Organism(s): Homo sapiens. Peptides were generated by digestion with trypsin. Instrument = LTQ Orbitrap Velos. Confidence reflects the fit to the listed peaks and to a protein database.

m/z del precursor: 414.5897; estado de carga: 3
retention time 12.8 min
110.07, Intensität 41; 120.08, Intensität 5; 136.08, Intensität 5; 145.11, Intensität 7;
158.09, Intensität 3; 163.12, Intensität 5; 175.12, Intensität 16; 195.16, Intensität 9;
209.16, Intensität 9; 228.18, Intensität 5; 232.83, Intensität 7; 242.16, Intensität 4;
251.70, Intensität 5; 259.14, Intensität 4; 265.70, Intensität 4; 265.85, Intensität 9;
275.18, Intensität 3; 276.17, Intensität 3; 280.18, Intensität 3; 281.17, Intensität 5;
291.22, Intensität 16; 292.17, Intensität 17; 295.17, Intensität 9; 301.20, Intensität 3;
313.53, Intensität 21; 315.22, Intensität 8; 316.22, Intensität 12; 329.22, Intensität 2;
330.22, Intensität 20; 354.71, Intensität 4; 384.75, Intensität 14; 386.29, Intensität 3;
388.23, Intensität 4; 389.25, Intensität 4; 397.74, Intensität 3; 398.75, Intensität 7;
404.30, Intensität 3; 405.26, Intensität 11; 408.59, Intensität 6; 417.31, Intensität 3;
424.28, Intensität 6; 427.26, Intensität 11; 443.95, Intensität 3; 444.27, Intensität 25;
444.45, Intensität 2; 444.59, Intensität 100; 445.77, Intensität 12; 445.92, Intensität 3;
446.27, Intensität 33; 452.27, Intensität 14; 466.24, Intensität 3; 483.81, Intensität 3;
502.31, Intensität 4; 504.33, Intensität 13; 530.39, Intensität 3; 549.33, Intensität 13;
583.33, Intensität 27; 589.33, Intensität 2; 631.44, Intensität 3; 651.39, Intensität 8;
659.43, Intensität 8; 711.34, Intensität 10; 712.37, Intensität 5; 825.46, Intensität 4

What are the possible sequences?
[iTRAQ4plex]-K[iTRAQ4plex]LEHGLTR
How sure: confident, 99%

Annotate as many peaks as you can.
ion	m/z
immonium H	110.07
intact tag	145.11
y(1)-NH3	158.09
y(1)	175.12
b(1)(2+)	209.16
y(2)-NH3	259.14
b(2)(2+)	265.70
y(2)	276.17
y(5)(2+)	292.17
b(3)(2+)	330.22
y(3)	389.25
b(4)(2+)	398.75
precursor-H2O(3+)	408.59
b(1)	417.31
b(5)(2+)	427.26
y(4)	446.27
b(6)(2+)	483.81
b(2)	530.39
y(5)	583.33
a(3)	631.44
b(3)	659.43
y(7)	825.46

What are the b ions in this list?
b1, b2, b3, b4, b5 and b6.